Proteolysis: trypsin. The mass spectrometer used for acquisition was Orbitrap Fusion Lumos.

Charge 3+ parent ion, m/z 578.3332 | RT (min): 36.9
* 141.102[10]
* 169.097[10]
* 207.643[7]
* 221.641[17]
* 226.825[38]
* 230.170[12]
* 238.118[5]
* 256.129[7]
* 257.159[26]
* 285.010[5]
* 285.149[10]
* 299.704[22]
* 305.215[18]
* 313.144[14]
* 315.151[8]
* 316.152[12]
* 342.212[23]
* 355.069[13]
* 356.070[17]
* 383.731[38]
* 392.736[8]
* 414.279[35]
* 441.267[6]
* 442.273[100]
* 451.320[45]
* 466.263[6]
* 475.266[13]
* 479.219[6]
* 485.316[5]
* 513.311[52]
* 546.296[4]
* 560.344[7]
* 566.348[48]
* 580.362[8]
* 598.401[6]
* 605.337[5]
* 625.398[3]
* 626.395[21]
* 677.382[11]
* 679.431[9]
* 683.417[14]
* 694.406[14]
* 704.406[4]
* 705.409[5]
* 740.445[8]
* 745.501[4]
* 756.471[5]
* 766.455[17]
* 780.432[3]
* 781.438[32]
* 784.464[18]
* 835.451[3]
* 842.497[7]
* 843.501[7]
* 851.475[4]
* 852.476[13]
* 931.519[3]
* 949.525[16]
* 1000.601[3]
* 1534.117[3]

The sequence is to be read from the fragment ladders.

The 3+ precursor at m/z 578.3332 corresponds to a neutral mass of 1731.978 Da.

y series | from C-terminus | start H2O + H+ (19.018):
y1 451.320: +432.302 = K(+304.21)
y2 566.348: +115.028 = D
y3 694.406: +128.058 = Q
y4 781.438: +87.032 = S
y5 852.476: +71.038 = A
y6 949.525: +97.049 = P
Taking the last y ion from MH+ leaves 783.46 = a gap, not read here

The b ions, taken from the N-terminus, build up from a proton (1.007):
b1 442.273: +441.266 = H with the terminal +304.21
b2 513.311: +71.038 = A
b3 626.395: +113.084 = L/I
b4 683.417: +57.022 = G
b5 784.464: +101.047 = T

Matched peptide: (tmtpro)-HAIGTPASQDK(tmtpro). Calculated mass: 1731.976 Da. The mass differences alone cannot distinguish L from I.

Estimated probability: 99%
Fragment assignments:
- internal PA-CO, 141.102
- internal PA, 169.097
- b1++, 221.641
- internal GTP-H2O, 238.118
- internal GTP, 256.129
- b2++, 257.159
- tag ion, 305.215
- b4++, 342.212
- b5-H2O++, 383.731
- b5++, 392.736
- a1+, 414.279
- b6++, 441.267
- b1+, 442.273
- y1+, 451.320
- y6-H2O++, 466.263
- y6++, 475.266
- a2+, 485.316
- b2+, 513.311
- y2+, 566.348
- a3+, 598.401
- b3+, 626.395
- y3-NH3+, 677.382
- b4+, 683.417
- y3+, 694.406
- a5+, 756.471
- b5-H2O+, 766.455
- y4+, 781.438
- b5+, 784.464
- y5-NH3+, 835.451
- y5+, 852.476
- y6-H2O+, 931.519
- y6+, 949.525